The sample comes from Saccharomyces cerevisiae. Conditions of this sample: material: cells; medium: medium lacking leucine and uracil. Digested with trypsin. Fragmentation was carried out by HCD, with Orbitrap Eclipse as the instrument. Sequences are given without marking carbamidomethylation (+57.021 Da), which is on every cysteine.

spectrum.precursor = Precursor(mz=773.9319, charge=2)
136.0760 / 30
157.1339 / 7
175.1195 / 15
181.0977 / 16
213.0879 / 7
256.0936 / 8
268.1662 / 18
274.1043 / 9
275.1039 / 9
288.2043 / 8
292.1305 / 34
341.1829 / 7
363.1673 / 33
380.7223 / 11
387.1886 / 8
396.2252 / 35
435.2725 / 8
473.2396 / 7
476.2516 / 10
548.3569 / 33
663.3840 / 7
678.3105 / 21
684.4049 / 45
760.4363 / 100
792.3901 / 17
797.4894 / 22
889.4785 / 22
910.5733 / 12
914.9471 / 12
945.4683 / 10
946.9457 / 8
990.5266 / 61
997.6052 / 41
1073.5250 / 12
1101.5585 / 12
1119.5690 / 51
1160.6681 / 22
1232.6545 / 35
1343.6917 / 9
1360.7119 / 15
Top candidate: EGSLYSLLPK(ac)EIR (0.99)
Modifications: acetylation on K10 | Intensity explained: 26% | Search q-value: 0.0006 | Protein's organism: Saccharomyces cerevisiae | Neutral mass: 1545.849 Da
Annotation: y1 +R = 175.1195, y2 +I = 288.2043, y5 +PK(ac)E = 684.4049, y6 +L = 797.4894, y7 +L = 910.5733, y8 +S = 997.6052, y9 +Y = 1160.6681, b3 +EGS = 274.1043, b4 +L = 387.1886, b3-H2O = 256.0936, Y immonium = 136.0760